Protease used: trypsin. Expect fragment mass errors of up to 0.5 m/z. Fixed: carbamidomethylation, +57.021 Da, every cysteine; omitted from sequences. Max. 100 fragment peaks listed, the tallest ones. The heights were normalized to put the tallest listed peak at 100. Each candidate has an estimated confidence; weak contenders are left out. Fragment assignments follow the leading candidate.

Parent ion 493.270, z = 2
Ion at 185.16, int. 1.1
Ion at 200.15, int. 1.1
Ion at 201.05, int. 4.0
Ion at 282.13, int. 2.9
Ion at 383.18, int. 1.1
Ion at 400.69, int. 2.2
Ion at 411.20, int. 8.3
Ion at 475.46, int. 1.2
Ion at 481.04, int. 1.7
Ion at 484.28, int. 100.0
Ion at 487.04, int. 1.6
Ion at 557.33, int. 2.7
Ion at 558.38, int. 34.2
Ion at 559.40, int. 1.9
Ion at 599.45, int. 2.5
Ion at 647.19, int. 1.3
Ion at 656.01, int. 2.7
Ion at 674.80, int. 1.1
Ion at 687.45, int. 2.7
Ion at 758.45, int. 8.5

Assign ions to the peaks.
y1 185.16, y4 558.38, y5 687.45, y6 758.45, b3-NH3 282.13, b4-NH3 411.20, parent-H2O 2+ 484.28, y4 isotope 559.40

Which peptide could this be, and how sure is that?
QVAEPYIR[Label:13C(6)15N(4)] 99%